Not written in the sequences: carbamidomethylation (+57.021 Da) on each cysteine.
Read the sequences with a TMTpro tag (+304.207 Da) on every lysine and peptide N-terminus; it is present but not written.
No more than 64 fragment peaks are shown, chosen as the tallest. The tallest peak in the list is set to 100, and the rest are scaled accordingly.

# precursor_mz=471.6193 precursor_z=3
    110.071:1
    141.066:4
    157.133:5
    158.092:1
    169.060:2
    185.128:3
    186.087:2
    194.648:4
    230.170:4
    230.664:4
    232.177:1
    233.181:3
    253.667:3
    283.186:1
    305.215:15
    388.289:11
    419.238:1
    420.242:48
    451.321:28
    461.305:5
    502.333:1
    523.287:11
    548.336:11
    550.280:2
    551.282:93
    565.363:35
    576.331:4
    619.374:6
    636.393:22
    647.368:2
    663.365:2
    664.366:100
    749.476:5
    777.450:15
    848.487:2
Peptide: DMLLANK
Assignment confidence: firm, 99%
Modifications: only the fixed ones | Elemental formula: C50[13C]14H111N11[15N]4O17S | Mass error: +0.5 ppm | Backbone bonds with an ion: 6 of 6 | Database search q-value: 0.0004 | Neutral mass: 1411.836 Da | Order taken from the database: none
What each peak is: 451.321 y1+ | 565.363 y2+ | 283.186 y2++ | 420.242 b1+ | 551.282 b2+ | 664.366 b3+ | 777.450 b4+ | 848.487 b5+ | 548.336 y2-NH3+ | 619.374 y3-NH3+ | 523.287 a2+ | 157.133 internal LA-CO | 158.092 internal AN-CO | 185.128 internal LA | 186.087 internal AN | 305.215 tag ion

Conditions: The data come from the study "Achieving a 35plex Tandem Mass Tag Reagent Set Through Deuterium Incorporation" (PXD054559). Taxon: Homo sapiens. The sample: material: cells. Enzyme used for proteolysis: trypsin. Fragmentation type: HCD.